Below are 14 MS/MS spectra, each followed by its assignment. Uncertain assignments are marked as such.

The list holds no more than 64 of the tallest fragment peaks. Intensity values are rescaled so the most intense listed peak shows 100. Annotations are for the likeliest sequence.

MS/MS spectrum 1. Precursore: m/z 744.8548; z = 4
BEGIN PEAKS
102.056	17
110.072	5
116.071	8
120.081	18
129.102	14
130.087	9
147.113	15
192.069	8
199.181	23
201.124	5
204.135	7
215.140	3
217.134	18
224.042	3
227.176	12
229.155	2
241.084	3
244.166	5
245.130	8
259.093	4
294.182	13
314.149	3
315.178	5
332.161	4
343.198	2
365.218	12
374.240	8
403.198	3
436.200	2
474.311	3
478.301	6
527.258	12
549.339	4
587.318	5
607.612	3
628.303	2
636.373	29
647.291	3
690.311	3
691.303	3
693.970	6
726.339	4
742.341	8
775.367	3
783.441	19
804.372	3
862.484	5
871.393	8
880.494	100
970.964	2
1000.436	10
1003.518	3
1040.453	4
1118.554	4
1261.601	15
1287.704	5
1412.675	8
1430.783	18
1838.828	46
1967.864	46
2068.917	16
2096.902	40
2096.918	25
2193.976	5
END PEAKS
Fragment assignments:
ion	m/z
y1 +K	147.113
y2 +F	294.182
y3 +A	365.218
y4 +L	478.301
y5 +A	549.339
y6 +S	636.373
y7 +F	783.441
y8 +P	880.494
b3 +GTR	315.178
b5 +PD	527.258
b6 +T	628.303
b8 +NE	871.393
b8(2+)	436.200
b9 +E	1000.436
b12 +IE(me)R	1412.675
b13(2+) +H	775.367
b16 +SSD	1838.828
b17 +E	1967.864
b18 +E	2096.918
b19 +P	2193.976
y1-H2O	129.102
y1-NH3	130.087
y8-H2O	862.484
b18-NH3(2+)	1040.453
a18	2068.917
internal PF-CO	217.134
internal EE-H2O	241.084
internal PF	245.130
internal EE	259.093
internal PFS-H2O	314.149
internal PFS	332.161
internal SALA	343.198
internal PFSA	403.198
internal PFSALA	587.318
immonium E	102.056
immonium H	110.072
immonium F	120.081
ID: GTRPDTNEEIE(me)RHSSDEEPFSALAFK, probability 40% / GTRPDTNEEIER(me)HSSDEEPFSALAFK, probability 35% / something unlisted, probability 25%
Measured neutral mass: 2975.390 Da

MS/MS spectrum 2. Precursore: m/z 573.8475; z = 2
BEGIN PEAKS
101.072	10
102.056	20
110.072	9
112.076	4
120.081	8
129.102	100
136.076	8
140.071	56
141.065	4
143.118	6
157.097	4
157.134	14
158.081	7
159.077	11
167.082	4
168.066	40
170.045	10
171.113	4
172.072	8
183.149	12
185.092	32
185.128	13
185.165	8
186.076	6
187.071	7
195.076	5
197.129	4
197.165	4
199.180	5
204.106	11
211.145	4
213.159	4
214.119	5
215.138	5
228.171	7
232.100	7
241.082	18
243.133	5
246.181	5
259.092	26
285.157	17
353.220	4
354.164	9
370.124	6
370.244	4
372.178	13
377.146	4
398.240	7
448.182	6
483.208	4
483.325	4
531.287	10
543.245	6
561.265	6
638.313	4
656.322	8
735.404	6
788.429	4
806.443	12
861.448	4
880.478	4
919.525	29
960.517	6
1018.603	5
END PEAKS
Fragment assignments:
ion	m/z
y2 +VK	246.181
y6	735.404
y7 +A	806.443
y8 +I	919.525
y9 +V	1018.603
b2 +KV	228.171
b7	788.429
y1-H2O	129.102
b2-NH3	211.145
immonium F	120.081
ID: KVIAFNDIVK, probability 90%
PTMs: none; Formula: C54H91N13O14; Precursor mass error: -0.3 ppm; Measured neutral mass: 1145.680 Da

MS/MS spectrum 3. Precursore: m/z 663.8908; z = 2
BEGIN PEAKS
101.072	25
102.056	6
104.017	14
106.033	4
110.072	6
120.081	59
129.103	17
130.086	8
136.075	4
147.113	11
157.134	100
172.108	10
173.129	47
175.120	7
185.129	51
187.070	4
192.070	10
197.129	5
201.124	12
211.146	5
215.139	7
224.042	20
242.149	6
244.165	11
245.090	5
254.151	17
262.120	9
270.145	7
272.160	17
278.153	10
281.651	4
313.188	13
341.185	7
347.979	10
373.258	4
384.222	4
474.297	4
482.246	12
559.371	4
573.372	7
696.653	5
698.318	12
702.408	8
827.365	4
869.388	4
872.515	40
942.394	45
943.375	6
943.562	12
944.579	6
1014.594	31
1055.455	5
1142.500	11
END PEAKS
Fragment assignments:
ion	m/z
y3 +AIR(me)	373.258
y4 +T	474.297
y5 +V	573.372
y6 +E	702.408
y8 +GL	872.515
y9 +A	943.562
y10 +A	1014.594
b2 +AL	185.129
b3 +Q	313.188
b4 +A	384.222
y1-NH3	172.108
a2	157.134
internal AGL	242.149
internal VTA-H2O	254.151
internal VTA	272.160
immonium Q	101.072
immonium E	102.056
ID: ALQAAGLEVTAIR(me), probability 65% / ALQAAGLE(me)VTAIR, probability 15% / something unlisted, probability 20%
Measured neutral mass: 1325.767 Da

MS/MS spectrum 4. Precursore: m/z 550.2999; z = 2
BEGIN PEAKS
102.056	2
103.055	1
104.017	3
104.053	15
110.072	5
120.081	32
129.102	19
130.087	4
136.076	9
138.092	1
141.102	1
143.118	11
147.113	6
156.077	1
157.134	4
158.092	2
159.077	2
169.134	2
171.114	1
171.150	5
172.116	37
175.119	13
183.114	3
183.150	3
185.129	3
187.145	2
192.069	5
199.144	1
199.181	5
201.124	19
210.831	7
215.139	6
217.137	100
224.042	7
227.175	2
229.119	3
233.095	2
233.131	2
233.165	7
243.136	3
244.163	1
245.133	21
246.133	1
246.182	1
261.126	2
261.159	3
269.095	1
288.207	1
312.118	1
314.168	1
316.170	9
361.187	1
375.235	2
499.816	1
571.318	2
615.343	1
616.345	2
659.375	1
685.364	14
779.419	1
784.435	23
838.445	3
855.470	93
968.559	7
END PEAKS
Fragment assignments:
ion	m/z
y1 +R	175.119
y2 +L	288.207
y3 +S	375.235
y5 +N(-nh3)V	571.318
y6 +N	685.364
y7 +V	784.435
y8 +A	855.470
y9 +I	968.559
b2 +MI	245.133
b3 +A	316.170
y1-NH3	158.092
y8-NH3	838.445
a2	217.137
internal AV-CO	143.118
internal IA-CO	157.134
internal AV	171.114
internal SL-H2O	183.114
internal IA	185.129
internal SL	201.124
immonium M	104.053
ID: MIAVNN(-nh3)VSLR, probability 50% / MIAVN(-nh3)NVSLR, probability 25% / something unlisted, probability 25%
Measured neutral mass: 1098.585 Da

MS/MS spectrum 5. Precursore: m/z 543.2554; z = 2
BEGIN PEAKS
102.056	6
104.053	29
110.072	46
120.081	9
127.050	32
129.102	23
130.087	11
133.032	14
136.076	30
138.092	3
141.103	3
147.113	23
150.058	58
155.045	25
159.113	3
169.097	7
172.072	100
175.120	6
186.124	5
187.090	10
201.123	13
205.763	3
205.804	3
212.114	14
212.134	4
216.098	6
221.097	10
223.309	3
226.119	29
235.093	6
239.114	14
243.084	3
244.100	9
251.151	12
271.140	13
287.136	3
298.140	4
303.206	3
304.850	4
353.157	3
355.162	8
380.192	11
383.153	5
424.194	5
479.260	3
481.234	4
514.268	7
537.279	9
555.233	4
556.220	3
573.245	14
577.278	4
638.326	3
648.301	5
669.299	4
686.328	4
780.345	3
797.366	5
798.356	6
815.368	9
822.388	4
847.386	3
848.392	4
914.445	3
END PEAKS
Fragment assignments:
ion	m/z
y1 +M	150.058
y2 +A	221.097
y5 +HTN	573.245
y6 +I	686.328
y7 +E	815.368
y8 +V	914.445
b2 +GN	172.072
b3 +V	271.140
y5-H2O	555.233
y5-NH3	556.220
y6-NH3	669.299
y7-H2O	797.366
b2-NH3	155.045
b4-NH3	383.153
b8-NH3	848.392
internal TN	216.098
internal HT	239.114
internal IH	251.151
internal TNA	287.136
internal HTN	353.157
internal EIH	380.192
internal HTNA	424.194
internal VEIH	479.260
immonium E	102.056
immonium M	104.053
immonium H	110.072
ID: GNVEIHTNAM, probability 99%
PTMs: none; Formula: C44H72N14O16S; Precursor mass error: -0.8 ppm; Measured neutral mass: 1084.496 Da

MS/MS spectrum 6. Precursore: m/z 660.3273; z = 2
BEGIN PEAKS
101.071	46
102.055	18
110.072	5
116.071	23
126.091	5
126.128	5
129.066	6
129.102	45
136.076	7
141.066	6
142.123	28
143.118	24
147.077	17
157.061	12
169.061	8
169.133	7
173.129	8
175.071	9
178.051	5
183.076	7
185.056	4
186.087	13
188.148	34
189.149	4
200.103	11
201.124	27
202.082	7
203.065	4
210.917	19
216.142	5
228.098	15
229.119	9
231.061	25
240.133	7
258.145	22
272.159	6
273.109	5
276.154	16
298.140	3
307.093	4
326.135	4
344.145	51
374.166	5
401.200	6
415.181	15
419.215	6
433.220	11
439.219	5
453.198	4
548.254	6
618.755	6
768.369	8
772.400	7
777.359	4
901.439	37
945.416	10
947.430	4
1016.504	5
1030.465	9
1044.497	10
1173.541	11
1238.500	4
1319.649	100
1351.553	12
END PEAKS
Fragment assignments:
ion	m/z
y2 +EK	276.154
y3 +E(me)	419.215
y4 +E	548.254
b3 +RFE	433.220
b6 +PEL	772.400
b7 +E	901.439
b8 +E(me)	1044.497
b9 +E	1173.541
y1-H2O	129.102
y2-H2O	258.145
y3-H2O	401.200
a8	1016.504
precursor	1319.649
immonium E	102.055
ID: RFEPELEE(me)EK, probability 90%
PTMs: methylation on E8; Formula: C58H90N14O21; Precursor mass error: -0.3 ppm; Measured neutral mass: 1318.640 Da

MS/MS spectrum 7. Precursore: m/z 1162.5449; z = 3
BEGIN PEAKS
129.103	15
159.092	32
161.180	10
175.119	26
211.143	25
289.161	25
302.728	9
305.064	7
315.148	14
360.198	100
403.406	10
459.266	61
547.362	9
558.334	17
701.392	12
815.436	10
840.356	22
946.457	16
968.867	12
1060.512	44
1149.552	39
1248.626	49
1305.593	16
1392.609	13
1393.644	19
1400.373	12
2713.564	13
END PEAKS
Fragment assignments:
ion	m/z
y1 +R	175.119
y2 +N	289.161
y3 +A	360.198
y4 +V	459.266
y5 +V	558.334
y6 +E(me)	701.392
y7 +N	815.436
y9 +NM	1060.512
y11 +NM	1305.593
b7	840.356
b10 +PLV	1149.552
b11 +V	1248.626
internal PL	211.143
immonium W	159.092
ID: GKYDDNFPLVVWQTGSGTQSNMNMNE(me)VVANR, probability 40% / something unlisted, probability 60%
Measured neutral mass: 3484.613 Da

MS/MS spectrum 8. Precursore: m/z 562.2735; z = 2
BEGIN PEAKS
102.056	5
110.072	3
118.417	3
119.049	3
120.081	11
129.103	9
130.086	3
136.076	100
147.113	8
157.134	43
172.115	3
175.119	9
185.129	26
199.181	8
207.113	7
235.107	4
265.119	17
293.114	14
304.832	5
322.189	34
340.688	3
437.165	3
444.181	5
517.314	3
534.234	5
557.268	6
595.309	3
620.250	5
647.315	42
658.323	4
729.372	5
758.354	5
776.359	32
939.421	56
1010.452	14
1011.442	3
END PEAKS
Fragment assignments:
ion	m/z
y1 +R	175.119
y2 +F	322.189
y4 +N(-nh3)D	534.234
y5 +I	647.315
y6 +E	776.359
y7 +Y	939.421
y8 +A	1010.452
b2 +LA	185.129
y6-H2O	758.354
a2	157.134
internal AY-CO	207.113
internal AY	235.107
internal YE-CO	265.119
internal YE	293.114
immonium E	102.056
immonium F	120.081
immonium Y	136.076
ID: LAYEIN(-nh3)DFR, probability 75% / something unlisted, probability 25%
Measured neutral mass: 1122.532 Da

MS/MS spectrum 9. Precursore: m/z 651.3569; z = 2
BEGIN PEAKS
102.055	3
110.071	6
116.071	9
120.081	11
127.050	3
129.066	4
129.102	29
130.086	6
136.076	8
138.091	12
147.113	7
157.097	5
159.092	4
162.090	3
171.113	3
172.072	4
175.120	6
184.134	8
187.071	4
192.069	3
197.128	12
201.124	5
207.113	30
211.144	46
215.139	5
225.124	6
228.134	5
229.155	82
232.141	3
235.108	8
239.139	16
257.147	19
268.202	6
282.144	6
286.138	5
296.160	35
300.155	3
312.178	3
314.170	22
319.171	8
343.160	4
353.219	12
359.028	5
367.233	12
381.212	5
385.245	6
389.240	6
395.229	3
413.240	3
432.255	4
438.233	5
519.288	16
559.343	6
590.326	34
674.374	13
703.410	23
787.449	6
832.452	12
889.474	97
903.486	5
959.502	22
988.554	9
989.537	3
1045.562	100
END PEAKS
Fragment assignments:
ion	m/z
y1 +R	175.120
y2 +G	232.141
y3 +S	319.171
y4 +I	432.255
y5 +S	519.288
y6 +A	590.326
y7 +I	703.410
y8 +E	832.452
y9 +G	889.474
y10 +V	988.554
y11 +G	1045.562
b2 +E(me)I	257.147
b3 +G	314.170
b4 +V	413.240
b2-H2O	239.139
b3-H2O	296.160
b4-H2O	395.229
a1	116.071
a2	229.155
a4	385.245
internal GV-CO	129.102
internal GV	157.097
internal IG	171.113
internal GE	187.071
internal SI	201.124
internal GEI-H2O	282.144
internal VGE	286.138
internal GEI	300.155
internal GVGE	343.160
immonium E	102.055
ID: E(me)IGVGEIASISGR, probability 90%
PTMs: methylation on E1; Formula: C55H96N16O20; Precursor mass error: +0.4 ppm; Measured neutral mass: 1300.699 Da

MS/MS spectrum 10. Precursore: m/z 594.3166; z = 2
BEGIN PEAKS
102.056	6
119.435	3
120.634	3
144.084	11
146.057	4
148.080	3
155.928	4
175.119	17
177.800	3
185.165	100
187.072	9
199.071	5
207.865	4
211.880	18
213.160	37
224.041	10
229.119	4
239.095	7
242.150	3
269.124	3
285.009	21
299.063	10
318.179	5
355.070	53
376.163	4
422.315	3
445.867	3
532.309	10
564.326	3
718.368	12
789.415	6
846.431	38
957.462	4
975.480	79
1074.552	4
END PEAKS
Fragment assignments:
ion	m/z
y1 +R	175.119
y2 +E(me)	318.179
y4 +TL	532.309
y6 +GE	718.368
y7 +A	789.415
y8 +G	846.431
y9 +E	975.480
y10 +V	1074.552
b2 +IV	213.160
y9-H2O	957.462
a2	185.165
internal EG	187.072
internal VE	229.119
immonium E	102.056
ID: IVEGAGETLE(me)R, probability 90%
PTMs: methylation on E10; Formula: C50H86N14O19; Precursor mass error: -0.6 ppm; Measured neutral mass: 1186.619 Da

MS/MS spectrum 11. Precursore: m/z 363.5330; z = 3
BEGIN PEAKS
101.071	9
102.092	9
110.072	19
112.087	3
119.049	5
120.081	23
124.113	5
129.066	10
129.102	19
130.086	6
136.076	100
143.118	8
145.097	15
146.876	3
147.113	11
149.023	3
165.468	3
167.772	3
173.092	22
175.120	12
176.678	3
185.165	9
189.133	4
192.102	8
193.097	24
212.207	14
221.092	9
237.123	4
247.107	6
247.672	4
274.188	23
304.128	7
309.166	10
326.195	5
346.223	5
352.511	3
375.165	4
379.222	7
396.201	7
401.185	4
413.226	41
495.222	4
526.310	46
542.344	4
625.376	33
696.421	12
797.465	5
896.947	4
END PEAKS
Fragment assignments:
ion	m/z
y1 +R(me)	189.133
y2 +H	326.195
y3 +S	413.226
y4 +I	526.310
y5 +V	625.376
y6 +A	696.421
y7 +T	797.465
b2 +AG	129.066
y2-NH3	309.166
y3-NH3	396.201
b4-H2O	375.165
a2	101.071
internal TA-CO	145.097
internal TA	173.092
internal GY-CO	193.097
internal GY	221.092
immonium H	110.072
immonium Y	136.076
ID: AGYTAVISHR(me), probability 85% / something unlisted, probability 15%
PTMs: methylation on R10; Formula: C48H77N15O14; Precursor mass error: -0.2 ppm; Measured neutral mass: 1087.577 Da

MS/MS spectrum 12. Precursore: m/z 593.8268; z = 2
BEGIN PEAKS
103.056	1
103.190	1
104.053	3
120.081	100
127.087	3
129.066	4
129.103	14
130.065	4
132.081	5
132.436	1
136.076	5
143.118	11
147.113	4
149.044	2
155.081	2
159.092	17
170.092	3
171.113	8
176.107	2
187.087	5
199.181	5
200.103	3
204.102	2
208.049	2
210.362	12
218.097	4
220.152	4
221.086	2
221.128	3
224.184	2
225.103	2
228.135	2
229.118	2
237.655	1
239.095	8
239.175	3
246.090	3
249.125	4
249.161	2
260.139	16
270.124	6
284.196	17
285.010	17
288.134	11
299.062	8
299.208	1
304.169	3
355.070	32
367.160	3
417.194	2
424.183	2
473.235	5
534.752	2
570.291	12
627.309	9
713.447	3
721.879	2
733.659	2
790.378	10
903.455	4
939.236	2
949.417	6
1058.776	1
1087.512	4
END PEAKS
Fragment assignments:
ion	m/z
y1 +K	147.113
y5	473.235
y6 +P	570.291
y7 +G	627.309
y8 +Y	790.378
y9 +L	903.455
b2 +GI	171.113
b3 +L	284.196
y1-H2O	129.103
a2	143.118
immonium Y	136.076
ID: GILLYGPPGN(deam)GK, probability 85% / something unlisted, probability 15%
PTMs: deamidation on N10; Formula: C55H87N13O16; Precursor mass error: -0.3 ppm; Measured neutral mass: 1185.639 Da

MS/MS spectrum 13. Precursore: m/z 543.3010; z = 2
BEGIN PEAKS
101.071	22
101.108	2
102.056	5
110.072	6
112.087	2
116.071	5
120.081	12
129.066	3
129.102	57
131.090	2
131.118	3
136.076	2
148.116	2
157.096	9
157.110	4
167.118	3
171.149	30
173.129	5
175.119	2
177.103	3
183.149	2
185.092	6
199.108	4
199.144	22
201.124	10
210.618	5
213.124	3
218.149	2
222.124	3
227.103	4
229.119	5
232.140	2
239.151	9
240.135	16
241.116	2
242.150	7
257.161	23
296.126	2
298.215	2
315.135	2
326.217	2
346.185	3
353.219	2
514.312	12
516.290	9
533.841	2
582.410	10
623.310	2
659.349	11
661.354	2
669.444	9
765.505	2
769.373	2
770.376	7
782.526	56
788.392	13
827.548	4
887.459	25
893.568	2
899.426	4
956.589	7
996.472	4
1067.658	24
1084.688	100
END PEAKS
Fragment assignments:
ion	m/z
y1 +R	175.119
y2 +G	232.140
y3 +N	346.185
y5 +GI	516.290
y6 +E(me)	659.349
y7 +E	788.392
y8 +V	887.459
b2 +VV	199.144
b3 +V	298.215
y1-H2O	157.110
y7-H2O	770.376
a2	171.149
immonium E	102.056
immonium R-NH3	112.087
ID: VVVEE(me)GINGR, probability 90%
PTMs: methylation on E5; Formula: C46H80N14O16; Precursor mass error: -0.2 ppm; Measured neutral mass: 1084.587 Da

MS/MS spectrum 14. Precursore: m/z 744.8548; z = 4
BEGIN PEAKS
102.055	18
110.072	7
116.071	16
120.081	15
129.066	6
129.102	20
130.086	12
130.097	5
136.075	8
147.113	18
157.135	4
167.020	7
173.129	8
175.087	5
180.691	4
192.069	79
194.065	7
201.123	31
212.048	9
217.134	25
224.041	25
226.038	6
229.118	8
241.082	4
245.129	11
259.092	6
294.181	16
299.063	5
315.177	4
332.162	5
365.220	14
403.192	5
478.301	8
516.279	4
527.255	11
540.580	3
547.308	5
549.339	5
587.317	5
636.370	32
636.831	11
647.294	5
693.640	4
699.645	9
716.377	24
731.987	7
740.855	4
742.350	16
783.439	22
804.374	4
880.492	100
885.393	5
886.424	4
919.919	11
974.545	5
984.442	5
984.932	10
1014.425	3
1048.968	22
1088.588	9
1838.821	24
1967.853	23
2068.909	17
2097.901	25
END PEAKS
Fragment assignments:
ion	m/z
y1 +K	147.113
y2 +F	294.181
y3 +A	365.220
y4 +L	478.301
y5 +A	549.339
y6 +S	636.370
y7 +F	783.439
y8 +P	880.492
b3 +GTR	315.177
b5 +PD	527.255
b7 +TN	742.350
b8 +E(me)	885.393
b16	1838.821
b16(2+)	919.919
b17 +E	1967.853
b17(2+)	984.442
b18(2+) +E	1048.968
b18(3+)	699.645
b19(3+) +P	731.987
y1-H2O	129.102
y1-NH3	130.086
internal PF-CO	217.134
internal EE-H2O	241.082
internal PF	245.129
internal EE	259.092
internal PFS	332.162
internal PFSAL	516.279
internal PFSALA	587.317
immonium E	102.055
immonium H	110.072
immonium F	120.081
ID: GTRPDTNE(me)EIERHSSDEEPFSALAFK, probability 55% / GTRPDTNEEIE(me)RHSSDEEPFSALAFK, probability 10% / GTRPDTNEE(me)IERHSSDEEPFSALAFK, probability 10% / GTRPDTNEEIER(me)HSSDEEPFSALAFK, probability 5% / something unlisted, probability 20%
Measured neutral mass: 2975.390 Da

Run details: Sample source (organism): Bacillus subtilis subsp. subtilis str. 168. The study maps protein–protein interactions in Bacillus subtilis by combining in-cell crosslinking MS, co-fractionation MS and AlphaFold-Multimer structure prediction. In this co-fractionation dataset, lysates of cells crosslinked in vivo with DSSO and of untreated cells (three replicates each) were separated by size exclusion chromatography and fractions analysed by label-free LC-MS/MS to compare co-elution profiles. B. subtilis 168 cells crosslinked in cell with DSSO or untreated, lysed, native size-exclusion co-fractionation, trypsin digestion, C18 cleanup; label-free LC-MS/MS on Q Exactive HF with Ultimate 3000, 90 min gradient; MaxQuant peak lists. Protease: trypsin.